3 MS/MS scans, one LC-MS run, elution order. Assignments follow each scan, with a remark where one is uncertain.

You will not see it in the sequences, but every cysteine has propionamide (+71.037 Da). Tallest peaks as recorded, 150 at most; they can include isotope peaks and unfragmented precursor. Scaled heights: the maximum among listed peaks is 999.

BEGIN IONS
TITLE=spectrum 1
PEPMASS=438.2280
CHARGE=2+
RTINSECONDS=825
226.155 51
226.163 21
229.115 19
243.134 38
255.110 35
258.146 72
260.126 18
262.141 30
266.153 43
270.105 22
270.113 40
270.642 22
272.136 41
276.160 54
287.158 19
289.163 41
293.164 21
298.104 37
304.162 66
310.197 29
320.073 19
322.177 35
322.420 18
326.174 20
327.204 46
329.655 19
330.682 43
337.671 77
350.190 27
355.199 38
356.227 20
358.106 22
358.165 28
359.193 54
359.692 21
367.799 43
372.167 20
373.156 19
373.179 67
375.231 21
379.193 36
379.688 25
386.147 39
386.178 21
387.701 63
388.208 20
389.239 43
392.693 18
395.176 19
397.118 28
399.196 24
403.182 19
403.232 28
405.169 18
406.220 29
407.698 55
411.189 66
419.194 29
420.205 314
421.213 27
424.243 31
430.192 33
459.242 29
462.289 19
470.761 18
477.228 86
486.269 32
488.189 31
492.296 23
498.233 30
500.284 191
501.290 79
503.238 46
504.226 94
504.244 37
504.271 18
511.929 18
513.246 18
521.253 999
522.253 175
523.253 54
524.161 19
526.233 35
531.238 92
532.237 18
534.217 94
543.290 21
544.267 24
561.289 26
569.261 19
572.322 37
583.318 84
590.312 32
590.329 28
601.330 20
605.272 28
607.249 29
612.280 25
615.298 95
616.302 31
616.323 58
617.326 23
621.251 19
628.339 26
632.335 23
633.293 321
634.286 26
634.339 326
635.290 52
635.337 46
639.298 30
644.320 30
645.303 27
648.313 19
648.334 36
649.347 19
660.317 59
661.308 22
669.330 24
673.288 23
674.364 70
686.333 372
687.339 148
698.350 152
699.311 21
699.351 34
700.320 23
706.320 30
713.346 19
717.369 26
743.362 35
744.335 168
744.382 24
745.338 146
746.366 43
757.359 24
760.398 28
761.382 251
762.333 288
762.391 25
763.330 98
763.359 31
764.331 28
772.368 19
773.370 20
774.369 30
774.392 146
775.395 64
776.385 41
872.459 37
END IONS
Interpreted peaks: 289.163: y2 | 420.205: y3 | 521.253: y4 | 634.339: y5 | 717.369: y6 | 359.193: y6^2 | 774.392: y7 | 387.701: y7^2 | 355.199: b4 | 272.136: y2-NH3 | 403.182: y3-NH3 | 503.238: y4-H2O | 504.226: y4-NH3 | 616.323: y5-H2O | 350.190: y6-H2O^2 | 379.193: y7-NH3^2 | 327.204: a4 | 359.692: y6^2 13C | 522.253: y4 13C | 523.253: y4 13C2 | 617.326: y5-H2O 13C | 635.337: y5 13C | 775.395: y7 13C
Putative peptide: TGT(-18.01)LTMNR
Confidence: fairly high
Modifications: dehydration on T3
Precursor error: +9.5 ppm

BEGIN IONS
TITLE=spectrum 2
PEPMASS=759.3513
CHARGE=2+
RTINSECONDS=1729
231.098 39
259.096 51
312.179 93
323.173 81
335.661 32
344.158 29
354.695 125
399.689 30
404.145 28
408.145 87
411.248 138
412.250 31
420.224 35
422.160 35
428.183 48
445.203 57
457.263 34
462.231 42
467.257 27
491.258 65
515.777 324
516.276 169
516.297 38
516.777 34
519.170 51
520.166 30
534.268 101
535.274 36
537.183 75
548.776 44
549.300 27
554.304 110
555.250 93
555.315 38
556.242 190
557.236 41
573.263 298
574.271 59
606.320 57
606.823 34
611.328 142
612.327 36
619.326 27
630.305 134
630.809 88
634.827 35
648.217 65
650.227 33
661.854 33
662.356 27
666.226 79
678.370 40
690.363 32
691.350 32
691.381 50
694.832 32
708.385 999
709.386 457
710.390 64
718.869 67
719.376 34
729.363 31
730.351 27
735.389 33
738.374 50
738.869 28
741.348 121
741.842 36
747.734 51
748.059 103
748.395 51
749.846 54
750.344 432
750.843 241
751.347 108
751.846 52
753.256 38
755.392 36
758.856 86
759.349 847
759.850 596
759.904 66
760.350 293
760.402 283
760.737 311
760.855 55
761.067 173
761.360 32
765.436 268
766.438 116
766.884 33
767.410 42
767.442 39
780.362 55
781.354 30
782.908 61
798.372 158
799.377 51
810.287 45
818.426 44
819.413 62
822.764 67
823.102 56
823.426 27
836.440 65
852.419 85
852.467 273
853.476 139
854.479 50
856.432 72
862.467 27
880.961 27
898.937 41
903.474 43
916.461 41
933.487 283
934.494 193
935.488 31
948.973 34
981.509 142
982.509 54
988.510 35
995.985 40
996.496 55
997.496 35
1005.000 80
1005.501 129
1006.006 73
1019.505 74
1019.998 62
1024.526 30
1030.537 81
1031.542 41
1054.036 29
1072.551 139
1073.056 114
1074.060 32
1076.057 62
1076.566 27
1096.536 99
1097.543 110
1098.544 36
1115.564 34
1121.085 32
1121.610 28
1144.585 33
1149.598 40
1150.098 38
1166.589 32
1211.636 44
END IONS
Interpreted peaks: 312.179: y2 | 411.248: y3 | 765.436: y7 | 852.467: y8 | 981.509: y9 | 491.258: y9^2 | 1096.536: y10 | 548.776: y10^2 | 630.305: y11^2 | 694.832: y12^2 | 259.096: b2 | 422.160: b3 | 537.183: b4 | 666.226: b5 | 753.256: b6 | 810.287: b7 | 691.381: y6-NH3 | 404.145: b3-H2O | 519.170: b4-H2O | 520.166: b4-NH3 | 648.217: b5-H2O | 231.098: a2 | 750.344: prec-H2O^2 | 759.349: prec^2 | 412.250: y3 13C | 630.809: y11^2 13C | 750.843: prec-H2O^2 13C | 751.347: prec-H2O^2 13C2 | 751.846: prec-H2O^2 13C3 | 759.850: prec^2 13C | 760.350: prec^2 13C2 | 760.855: prec^2 13C3 | 766.438: y7 13C | 767.442: y7 13C2 | 853.476: y8 13C | 854.479: y8 13C2 | 982.509: y9 13C | 1097.543: y10 13C | 1098.544: y10 13C2
Putative peptide: Q(+0.98)EYDESGPSIVHR
Confidence: high
Modifications: deamidation on Q1
Precursor error: +5.7 ppm

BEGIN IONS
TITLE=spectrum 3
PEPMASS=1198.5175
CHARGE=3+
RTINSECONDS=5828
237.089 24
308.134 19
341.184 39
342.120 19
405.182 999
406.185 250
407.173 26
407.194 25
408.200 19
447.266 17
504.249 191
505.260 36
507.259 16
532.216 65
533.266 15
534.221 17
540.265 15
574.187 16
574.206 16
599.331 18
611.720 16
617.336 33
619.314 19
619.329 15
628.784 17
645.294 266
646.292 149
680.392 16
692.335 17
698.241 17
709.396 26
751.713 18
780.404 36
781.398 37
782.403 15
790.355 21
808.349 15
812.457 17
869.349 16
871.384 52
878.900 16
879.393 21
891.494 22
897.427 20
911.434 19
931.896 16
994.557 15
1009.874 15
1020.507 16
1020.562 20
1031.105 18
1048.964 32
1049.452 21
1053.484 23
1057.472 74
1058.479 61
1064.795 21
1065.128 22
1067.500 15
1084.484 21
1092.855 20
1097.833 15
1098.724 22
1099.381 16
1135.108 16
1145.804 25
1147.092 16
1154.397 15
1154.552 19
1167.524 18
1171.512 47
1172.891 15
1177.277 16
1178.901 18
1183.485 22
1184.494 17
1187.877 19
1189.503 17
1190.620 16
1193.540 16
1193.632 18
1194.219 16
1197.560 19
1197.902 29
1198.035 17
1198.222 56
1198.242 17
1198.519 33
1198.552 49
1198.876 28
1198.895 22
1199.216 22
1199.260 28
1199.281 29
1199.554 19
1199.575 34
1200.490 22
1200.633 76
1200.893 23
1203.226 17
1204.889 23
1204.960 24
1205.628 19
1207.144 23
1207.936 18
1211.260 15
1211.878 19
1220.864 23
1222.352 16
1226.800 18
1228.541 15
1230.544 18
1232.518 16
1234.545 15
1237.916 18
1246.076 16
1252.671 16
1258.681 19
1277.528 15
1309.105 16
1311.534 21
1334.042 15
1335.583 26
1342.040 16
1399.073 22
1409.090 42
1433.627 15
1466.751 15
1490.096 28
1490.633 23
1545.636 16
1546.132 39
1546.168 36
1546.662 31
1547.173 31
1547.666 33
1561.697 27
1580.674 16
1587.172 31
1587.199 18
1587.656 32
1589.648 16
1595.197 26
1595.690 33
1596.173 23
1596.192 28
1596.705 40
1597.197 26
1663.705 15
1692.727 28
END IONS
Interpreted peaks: 237.089: y2 | 308.134: y3 | 405.182: y4 | 504.249: y5 | 617.336: y6 | 780.404: y7 | 911.434: y8 | 532.216: b4 | 645.294: b5 | 871.384: b7 | 1057.472: b8 | 1171.512: b9 | 1433.627: b11 | 1490.633: b12 | 341.184: y4-CH4SO | 1198.519: prec^3 | 408.200: int(MYL) | 406.185: y4 13C | 646.292: b5 13C | 1058.479: b8 13C
Putative peptide: CVEELPEWNFDGSSTLQSEGSNSDMYLVPAAM(+15.99)
Confidence: medium
Lower-ranked matches: CVEELPEWNFDGSSTLQSEGSNSDMYLVP(+15.99)AAM, very low
Too few site-determining ions to place the modification firmly.

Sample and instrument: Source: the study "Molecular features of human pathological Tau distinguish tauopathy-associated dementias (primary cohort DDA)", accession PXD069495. The material is from Homo sapiens. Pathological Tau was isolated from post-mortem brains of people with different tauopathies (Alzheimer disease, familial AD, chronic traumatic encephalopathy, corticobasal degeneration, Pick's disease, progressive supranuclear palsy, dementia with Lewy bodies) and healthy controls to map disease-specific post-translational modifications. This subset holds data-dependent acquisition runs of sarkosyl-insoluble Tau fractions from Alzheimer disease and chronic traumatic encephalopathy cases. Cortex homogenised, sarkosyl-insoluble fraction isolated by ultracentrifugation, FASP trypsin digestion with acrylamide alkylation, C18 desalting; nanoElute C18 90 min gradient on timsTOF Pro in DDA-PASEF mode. Sample conditions: material: cerebral cortex; clinical group: Alzheimer disease; extract: sarkosyl-insoluble fraction. Digestion enzyme: trypsin. Mass spectrometer: timsTOF Pro.